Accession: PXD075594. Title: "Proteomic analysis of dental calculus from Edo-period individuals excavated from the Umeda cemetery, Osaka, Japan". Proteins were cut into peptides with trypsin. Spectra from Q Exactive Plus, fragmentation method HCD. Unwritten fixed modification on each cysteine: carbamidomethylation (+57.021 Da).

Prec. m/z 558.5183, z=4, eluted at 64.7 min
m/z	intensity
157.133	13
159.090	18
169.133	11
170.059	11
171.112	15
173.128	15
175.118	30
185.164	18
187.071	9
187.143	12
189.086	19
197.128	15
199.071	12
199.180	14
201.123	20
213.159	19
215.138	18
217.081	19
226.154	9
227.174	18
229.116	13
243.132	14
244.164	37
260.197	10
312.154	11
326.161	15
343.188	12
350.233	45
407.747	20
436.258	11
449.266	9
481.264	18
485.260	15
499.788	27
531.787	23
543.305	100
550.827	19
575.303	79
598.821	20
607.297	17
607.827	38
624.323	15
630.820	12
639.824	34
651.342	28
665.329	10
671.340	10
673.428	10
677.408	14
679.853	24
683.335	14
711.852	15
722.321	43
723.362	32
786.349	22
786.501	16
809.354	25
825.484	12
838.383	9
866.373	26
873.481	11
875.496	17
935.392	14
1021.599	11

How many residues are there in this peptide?
The peptide has 19 residues.

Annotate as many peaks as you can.
y1	175.118
y6(2+)	350.233
y7(2+)	407.747
y8(2+)	481.264
y9(2+)	531.787
y10(2+)	575.303
y11(2+)	639.824
y12(2+)	683.335
y13(2+)	711.852
b2	343.188
b4	607.297
b5	722.321
b6	809.354
b7	866.373
y8-64(2+)	449.266
y9-64(2+)	499.788
y10-64(2+)	543.305
y11-64(2+)	607.827
y11-18(2+)	630.820
y12-64(2+)	651.342
y13-64(2+)	679.853
b2-17	326.161
b8-18	935.392
a7	838.383
immonium W	159.090

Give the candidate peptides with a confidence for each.
WRYTN(+0.98)SGSESTM(+15.99)DAIRIAR 98%

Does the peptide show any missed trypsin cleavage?
Missed cleavage count: 2; located after R2 and R16.

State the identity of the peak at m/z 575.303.
Peak at m/z 575.303, assigned y10(2+): the last 10 residues (STMDAIRIAR), charge 2+.

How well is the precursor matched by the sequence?
Expected m/z 558.5182; deviation +0.2 ppm.

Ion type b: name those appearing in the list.
b2, b4, b5, b6 and b7.